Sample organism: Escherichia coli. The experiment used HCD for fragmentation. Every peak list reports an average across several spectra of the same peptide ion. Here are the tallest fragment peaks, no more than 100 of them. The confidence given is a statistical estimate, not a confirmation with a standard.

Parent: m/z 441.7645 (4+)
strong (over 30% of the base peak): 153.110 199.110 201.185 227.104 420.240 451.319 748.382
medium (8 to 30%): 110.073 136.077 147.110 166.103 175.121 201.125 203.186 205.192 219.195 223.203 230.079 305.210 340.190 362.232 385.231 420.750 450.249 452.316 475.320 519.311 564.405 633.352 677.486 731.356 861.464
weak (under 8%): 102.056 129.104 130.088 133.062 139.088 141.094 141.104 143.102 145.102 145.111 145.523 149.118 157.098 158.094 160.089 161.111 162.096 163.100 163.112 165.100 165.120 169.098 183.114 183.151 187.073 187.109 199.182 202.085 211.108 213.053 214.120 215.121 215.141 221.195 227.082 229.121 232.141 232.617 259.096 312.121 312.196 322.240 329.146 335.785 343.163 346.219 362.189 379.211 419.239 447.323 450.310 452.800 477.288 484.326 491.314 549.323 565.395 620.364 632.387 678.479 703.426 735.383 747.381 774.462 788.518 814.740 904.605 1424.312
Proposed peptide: (itraq8)-DVNDLPELLK(itraq8)
P(correct): 99%
Mods: an iTRAQ 8-plex tag on the N-terminus and an iTRAQ 8-plex tag on K10
Formula: C65[13C]14H134N18[15N]2O24
Backbone bonds with an ion: 8 of 9
Protein: Inorganic pyrophosphatase (ppa, P0A7A9)
Position in protein: 123-132
Order not fixed by the main ion series: P6-E7
Fragment matches:
420.240  b1
451.319  y1
748.382  b4
340.190  LPE internal
564.405  y2
861.464  b5
519.311  b2
633.352  b3
305.210  tag ion
731.356  b4-17
452.316  y1 M+1
677.486  y3
491.314  a2
788.518  y4-18
343.163  NDL internal
102.056  imm E
329.146  VND internal
678.479  y3 M+1